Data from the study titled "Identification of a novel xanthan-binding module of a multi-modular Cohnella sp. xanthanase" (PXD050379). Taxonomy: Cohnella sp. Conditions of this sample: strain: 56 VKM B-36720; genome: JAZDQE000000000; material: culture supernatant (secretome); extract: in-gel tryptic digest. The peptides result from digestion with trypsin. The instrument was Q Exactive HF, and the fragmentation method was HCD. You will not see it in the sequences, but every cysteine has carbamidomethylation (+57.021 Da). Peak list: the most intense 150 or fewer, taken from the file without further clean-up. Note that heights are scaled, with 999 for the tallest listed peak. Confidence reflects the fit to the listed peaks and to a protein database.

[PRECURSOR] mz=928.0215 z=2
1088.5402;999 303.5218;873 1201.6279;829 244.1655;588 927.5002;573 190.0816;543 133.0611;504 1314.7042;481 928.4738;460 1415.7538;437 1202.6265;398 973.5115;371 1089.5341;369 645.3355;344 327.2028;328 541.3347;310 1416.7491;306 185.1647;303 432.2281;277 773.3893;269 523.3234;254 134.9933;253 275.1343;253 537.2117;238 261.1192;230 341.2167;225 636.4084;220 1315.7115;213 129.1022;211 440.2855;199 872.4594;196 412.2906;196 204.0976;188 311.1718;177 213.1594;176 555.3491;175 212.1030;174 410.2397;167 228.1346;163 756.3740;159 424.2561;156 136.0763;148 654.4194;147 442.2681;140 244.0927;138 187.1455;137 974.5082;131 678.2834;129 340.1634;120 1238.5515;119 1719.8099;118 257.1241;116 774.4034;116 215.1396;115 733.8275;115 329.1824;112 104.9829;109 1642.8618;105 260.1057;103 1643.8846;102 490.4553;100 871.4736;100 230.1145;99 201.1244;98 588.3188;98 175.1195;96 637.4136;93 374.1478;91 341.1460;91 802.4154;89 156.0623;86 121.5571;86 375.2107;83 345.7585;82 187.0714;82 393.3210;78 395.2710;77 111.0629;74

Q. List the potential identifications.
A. VLGGLTLLDTVQGGVGMPK 0.99

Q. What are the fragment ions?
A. y11 = 1088.5402, y12 = 1201.6279, y2 = 244.1655, y13 = 1314.7042, y14 = 1415.7538, y12 M+1 = 1202.6265, y10 = 973.5115, y11 M+1 = 1089.5341, y7 = 645.3355, b4 = 327.2028, b6 = 541.3347, y14 M+1 = 1416.7491, a2 = 185.1647, y4 = 432.2281, y8 = 773.3893, b6-H2O = 523.3234, internal LGGL = 341.2167, b7-H2O = 636.4084, y13 M+1 = 1315.7115, y1-H2O = 129.1022, b5 = 440.2855, y9 = 872.4594, a5 = 412.2906, internal TVQ-H2O = 311.1718, b2 = 213.1594, internal VQ = 228.1346, y8-NH3 = 756.3740, b7 = 654.4194, internal LT-CO = 187.1455, y10 M+1 = 974.5082, internal LT = 215.1396, internal TVQ = 329.1824, y17 = 1642.8618, internal TV = 201.1244, y6 = 588.3188, b7-H2O M+1 = 637.4136, y3 = 375.2107

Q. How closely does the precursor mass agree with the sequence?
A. The error is 0.0 ppm relative to the theoretical m/z of 928.0215.

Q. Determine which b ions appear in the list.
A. b2, b4, b5, b6 and b7.

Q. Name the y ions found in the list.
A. y2, y3, y4, y6, y7, y8, y9, y10, y11, y12, y13, y14 and y17.

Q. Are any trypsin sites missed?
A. No, none.